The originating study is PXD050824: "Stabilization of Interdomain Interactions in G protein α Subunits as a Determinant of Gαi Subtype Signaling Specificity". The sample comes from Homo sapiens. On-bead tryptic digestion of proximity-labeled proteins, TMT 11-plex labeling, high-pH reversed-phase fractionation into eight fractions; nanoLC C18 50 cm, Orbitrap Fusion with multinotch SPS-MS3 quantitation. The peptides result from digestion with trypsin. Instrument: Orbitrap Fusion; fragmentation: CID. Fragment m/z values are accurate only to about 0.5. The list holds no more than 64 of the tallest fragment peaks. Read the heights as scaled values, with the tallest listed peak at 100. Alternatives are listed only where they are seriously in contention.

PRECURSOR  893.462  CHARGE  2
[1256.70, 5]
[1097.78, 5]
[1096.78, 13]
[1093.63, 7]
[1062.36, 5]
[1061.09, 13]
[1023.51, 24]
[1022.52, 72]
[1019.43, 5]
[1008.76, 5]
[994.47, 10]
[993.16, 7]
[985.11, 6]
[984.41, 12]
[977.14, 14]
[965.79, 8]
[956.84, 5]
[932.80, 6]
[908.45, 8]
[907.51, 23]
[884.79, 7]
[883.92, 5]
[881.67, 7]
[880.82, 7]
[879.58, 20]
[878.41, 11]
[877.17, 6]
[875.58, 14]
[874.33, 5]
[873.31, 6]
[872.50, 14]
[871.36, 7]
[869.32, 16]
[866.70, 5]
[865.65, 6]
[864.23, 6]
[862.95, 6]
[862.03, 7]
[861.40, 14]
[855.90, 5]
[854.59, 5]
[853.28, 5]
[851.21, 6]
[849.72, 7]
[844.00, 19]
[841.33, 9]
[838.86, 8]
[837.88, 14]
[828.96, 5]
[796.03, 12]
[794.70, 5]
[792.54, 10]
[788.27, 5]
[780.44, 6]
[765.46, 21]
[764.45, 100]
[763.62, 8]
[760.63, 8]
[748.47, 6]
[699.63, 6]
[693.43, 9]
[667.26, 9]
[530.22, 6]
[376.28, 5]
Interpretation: [TMT6plex]-NWYVDDPYQK[TMT6plex]
Posterior probability: 0.99
Modified residues: a TMT 6/10/11-plex tag on the N-terminus and a TMT 6/10/11-plex tag on K10
Theoretical neutral mass: 1784.9139 Da
Bond coverage: 6 of 9
Protein match: Large ribosomal subunit protein bL35m (MRPL35, Q9NZE8)
Location: 170-179
Precursor neutral mass: 1784.909 Da
Residues the ladder does not order: N1-W2, P7-Q9
Peak assignments:
376.28	y1
530.22	b2
693.43	b3
764.45	y4
765.46	y4 iso1
792.54	b4
879.58	y5
907.51	b5
908.45	b5 iso1
994.47	y6
1022.52	b6
1023.51	b6 iso1
1093.63	y7
1256.70	y8